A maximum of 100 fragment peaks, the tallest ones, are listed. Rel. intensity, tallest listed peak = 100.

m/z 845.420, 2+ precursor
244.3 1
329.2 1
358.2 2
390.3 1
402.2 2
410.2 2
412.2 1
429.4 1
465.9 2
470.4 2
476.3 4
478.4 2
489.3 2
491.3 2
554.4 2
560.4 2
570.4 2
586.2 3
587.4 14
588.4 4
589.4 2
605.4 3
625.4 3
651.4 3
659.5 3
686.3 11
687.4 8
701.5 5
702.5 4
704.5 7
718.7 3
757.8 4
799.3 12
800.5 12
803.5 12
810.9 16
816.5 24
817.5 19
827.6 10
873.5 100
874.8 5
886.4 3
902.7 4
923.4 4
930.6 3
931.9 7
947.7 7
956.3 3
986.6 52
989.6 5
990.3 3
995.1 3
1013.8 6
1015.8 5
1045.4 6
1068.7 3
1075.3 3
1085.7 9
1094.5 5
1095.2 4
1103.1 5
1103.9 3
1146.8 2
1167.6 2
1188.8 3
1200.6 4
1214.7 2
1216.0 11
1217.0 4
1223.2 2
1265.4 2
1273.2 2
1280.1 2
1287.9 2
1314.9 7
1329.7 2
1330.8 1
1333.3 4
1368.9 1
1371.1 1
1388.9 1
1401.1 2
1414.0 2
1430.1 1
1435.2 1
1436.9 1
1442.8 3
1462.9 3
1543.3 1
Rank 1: EFVNDVLGPQDDITK - 99%
PTMs: none
Theoretical neutral mass: 1688.8257 Da
Explained intensity: 52%
Bonds covered: 9 of 14
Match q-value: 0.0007
Protein's organism: Staphylococcus aureus
Precursor neutral mass: 1688.825 Da
Order taken from the database: E1-V3, P9-D11, T14-K15
Peak identities:
358.2  b3-H2O
476.3  y4
587.4  b5-H2O
605.4  b5
686.3  b6-H2O
701.5  y6-H2O
704.5  b6
799.3  b7-H2O or y7-NH3
800.5  b7-NH3
816.5  y7
873.5  y8
986.6  y9
1068.7  y10-NH3
1085.7  y10
1200.6  y11
1314.9  y12
1329.7  b12
1330.8  b12 isotope
1442.8  b13

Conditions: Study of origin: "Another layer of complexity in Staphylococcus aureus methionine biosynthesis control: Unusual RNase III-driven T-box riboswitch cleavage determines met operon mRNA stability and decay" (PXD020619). This one is from Staphylococcus aureus subsp. aureus str. Newman. Experimental condition: strain: Newman; material: cells; medium: chemically defined medium without methionine; treatment: methionine addition after methionine deprivation; dose: 10 mM methionine. Proteins were cut into peptides with trypsin. Fragment tolerance: 0.5 m/z.